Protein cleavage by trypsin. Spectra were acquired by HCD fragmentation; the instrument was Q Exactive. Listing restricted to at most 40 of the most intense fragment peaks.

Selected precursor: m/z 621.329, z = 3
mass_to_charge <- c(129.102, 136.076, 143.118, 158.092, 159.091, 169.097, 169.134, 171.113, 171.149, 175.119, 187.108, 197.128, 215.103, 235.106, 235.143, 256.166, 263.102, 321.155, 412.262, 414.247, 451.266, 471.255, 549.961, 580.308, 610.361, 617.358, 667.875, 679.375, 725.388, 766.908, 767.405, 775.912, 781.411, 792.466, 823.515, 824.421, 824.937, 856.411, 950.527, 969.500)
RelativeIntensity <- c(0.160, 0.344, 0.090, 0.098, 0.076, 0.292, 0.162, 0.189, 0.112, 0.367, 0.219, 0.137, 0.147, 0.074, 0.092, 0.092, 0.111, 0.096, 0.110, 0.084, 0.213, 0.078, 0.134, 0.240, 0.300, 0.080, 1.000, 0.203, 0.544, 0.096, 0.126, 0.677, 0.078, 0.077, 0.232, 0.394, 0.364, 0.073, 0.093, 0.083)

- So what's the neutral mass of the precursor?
  Computed: 1860.965 Da. Method: (m/z − 1.00728) × 3.

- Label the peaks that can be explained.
  175.12 y1 +R
451.27 y3 +IY
580.31 y4 +E
679.38 y5 +V
792.47 y6 +L
950.53 y8 +SA
610.36 y10^2+ +RL
667.88 y11^2+ +D
725.39 y12^2+ +N[+0.9840]
775.91 y13^2+ +T
549.96 y14^3+ +P
215.10 b2 +VD
158.09 y1-17
321.16 y2-17
766.91 y13-18^2+
767.41 y13-17^2+
187.11 a2
136.08 Imm-Y

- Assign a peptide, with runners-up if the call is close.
  1. VDPTN[+0.9840]DRLSALVEIYR, 99%